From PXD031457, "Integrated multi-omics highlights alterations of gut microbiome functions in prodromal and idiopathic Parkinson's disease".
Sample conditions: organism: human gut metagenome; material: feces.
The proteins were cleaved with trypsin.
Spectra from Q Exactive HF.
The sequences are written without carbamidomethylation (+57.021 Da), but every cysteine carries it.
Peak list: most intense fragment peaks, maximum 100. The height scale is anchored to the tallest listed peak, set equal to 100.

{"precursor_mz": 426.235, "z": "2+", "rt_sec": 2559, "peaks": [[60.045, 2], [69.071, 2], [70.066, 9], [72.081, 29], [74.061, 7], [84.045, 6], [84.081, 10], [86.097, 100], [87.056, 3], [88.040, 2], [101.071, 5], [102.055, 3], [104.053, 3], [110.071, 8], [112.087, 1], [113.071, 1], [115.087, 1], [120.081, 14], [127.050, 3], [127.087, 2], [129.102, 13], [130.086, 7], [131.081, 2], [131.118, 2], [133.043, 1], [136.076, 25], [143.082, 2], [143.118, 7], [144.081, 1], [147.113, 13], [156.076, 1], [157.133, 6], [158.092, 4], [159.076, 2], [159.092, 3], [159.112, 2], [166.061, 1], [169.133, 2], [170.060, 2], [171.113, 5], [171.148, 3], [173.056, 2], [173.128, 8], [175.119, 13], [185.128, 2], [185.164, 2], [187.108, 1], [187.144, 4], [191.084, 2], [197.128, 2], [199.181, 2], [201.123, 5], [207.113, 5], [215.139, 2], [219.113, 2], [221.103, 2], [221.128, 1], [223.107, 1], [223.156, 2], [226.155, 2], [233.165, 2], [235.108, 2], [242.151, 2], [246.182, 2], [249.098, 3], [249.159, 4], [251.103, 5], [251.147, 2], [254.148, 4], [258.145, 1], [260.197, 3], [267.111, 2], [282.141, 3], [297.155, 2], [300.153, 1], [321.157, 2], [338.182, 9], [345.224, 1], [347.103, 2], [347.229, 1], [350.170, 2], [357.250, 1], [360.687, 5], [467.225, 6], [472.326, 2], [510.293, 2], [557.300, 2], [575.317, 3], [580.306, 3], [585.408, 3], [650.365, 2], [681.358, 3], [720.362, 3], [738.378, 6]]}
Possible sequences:
- LGTLEYR, 98%
PTMs: none
Chemical formula: C38H62N10O12
Backbone bonds with an ion: 6 of 6
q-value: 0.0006
Assigned peaks:
74.061 → imm. T
84.045 → imm. E-H2O
86.097 → imm. L/I
102.055 → imm. E
112.087 → imm. R-NH3
131.081 → int GT-CO
136.076 → imm. Y
143.118 → a2
158.092 → y1-NH3
159.076 → int GT
171.113 → b2
175.119 → y1
187.144 → int TL-CO
197.128 → int TL-H2O
215.139 → int TL
254.148 → b3-H2O
321.157 → y2-NH3
338.182 → y2
360.687 → y6-H2O++
467.225 → y3
580.306 → y4
681.358 → y5
720.362 → y6-H2O
738.378 → y6